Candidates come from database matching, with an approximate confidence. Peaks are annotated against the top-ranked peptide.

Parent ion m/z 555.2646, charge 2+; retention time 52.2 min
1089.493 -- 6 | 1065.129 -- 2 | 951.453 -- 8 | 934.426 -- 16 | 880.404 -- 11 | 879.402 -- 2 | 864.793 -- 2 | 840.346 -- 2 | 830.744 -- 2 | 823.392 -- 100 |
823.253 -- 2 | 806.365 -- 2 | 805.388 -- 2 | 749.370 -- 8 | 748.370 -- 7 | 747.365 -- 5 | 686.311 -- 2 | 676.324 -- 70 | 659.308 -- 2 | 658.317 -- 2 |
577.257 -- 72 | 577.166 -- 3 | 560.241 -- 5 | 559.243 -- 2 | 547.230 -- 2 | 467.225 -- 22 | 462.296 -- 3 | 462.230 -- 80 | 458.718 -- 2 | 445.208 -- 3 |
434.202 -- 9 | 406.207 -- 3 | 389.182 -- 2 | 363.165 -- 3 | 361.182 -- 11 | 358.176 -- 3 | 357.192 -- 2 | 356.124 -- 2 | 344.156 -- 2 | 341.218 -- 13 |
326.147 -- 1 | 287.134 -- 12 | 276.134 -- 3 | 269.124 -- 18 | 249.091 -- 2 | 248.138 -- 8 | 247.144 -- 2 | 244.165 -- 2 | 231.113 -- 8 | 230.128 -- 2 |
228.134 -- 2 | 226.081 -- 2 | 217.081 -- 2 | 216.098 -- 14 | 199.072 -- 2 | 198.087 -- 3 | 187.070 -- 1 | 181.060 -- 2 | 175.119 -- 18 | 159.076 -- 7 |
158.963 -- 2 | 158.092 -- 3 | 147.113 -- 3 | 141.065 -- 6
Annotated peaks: 175.12 (y1) | 361.18 (y3) | 462.23 (y4) | 577.26 (y5) | 676.32 (y6) | 823.39 (y7) | 951.45 (y8) | 159.08 (b2) | 287.13 (b3) | 434.20 (b4) | 806.37 (b8) | 158.09 (y1-NH3) | 344.16 (y3-NH3) | 445.21 (y4-NH3) | 559.24 (y5-H2O) | 658.32 (y6-H2O) | 805.39 (y7-H2O) | 934.43 (y8-NH3) | 467.23 (y8-H2O²⁺) | 141.07 (b2-H2O) | 269.12 (b3-H2O) | 406.21 (a4) | 187.07 (GE internal) | 198.09 (SQ-H2O internal) | 199.07 (DT-H2O internal) | 216.10 (SQ internal) | 217.08 (DT internal) | 247.14 (FV internal) | 248.14 (QF-CO internal) | 276.13 (QF internal) | 363.17 (SQF internal)
Match: ASQFVDTGER (high, 99%)
Modifications: none
Elemental formula: C46H72N14O18
Calculated monoisotopic mass: 1108.5149 Da
Bonds covered: 8 of 9
Protein: Acriflavin resistance protein (acrF, Q6MPG6)
Protein's organism: Bdellovibrio bacteriovorus
Measured neutral mass: 1108.515 Da
Stretches of unproven order: A1-S2

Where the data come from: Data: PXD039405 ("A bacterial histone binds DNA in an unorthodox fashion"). Experimental condition: organism: Bdellovibrio bacteriovorus; material: cells; extract: whole cell extract; method: Q Exactive, HCD, 120 min gradient. The proteins were cleaved with trypsin. Dissociation method: HCD.